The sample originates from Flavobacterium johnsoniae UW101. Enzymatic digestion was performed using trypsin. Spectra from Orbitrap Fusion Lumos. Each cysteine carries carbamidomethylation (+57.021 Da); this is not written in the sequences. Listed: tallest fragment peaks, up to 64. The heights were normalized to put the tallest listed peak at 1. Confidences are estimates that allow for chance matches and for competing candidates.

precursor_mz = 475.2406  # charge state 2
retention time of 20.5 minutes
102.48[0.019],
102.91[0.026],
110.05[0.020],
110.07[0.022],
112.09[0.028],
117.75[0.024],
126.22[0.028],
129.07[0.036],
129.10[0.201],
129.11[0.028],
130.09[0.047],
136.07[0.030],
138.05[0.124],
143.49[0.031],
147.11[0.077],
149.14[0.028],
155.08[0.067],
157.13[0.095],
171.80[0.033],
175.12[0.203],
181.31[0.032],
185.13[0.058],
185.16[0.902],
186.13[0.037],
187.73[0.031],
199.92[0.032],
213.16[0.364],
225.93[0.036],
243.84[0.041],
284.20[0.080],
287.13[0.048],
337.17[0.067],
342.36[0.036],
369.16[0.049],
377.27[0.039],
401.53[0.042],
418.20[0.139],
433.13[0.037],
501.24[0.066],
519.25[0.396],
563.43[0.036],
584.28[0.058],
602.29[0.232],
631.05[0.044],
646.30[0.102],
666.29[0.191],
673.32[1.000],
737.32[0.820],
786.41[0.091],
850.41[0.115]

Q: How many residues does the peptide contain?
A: It has 8 residues.

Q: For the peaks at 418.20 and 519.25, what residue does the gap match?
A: Observed 101.05, residue mass 101.05, matched to threonine (T).

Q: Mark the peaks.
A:
175.12	y1 +R
418.20	y3 +NE
519.25	y4 +T
666.29	y5 +M[+15.9949]
737.32	y6 +A
369.16	y6 2+
850.41	y7 +L
213.16	b2 +VL
284.20	b3 +A
287.13	y2-NH3
501.24	y4-H2O
602.29	y5-CH4SO
673.32	y6-CH4SO
337.17	y6-CH4SO 2+
786.41	y7-CH4SO
185.16	a2
157.13	int LA-CO
185.13	int LA
112.09	imm R-NH3

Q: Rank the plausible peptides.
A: VLAM[+15.9949]TNER - 0.99

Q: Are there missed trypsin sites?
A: There are none.

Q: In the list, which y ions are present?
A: y1, y3, y4, y5, y6 and y7.

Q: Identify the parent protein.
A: Glutamine synthetase, catalytic region (Fjoh_2345, A5FHE2), residues 667 to 674.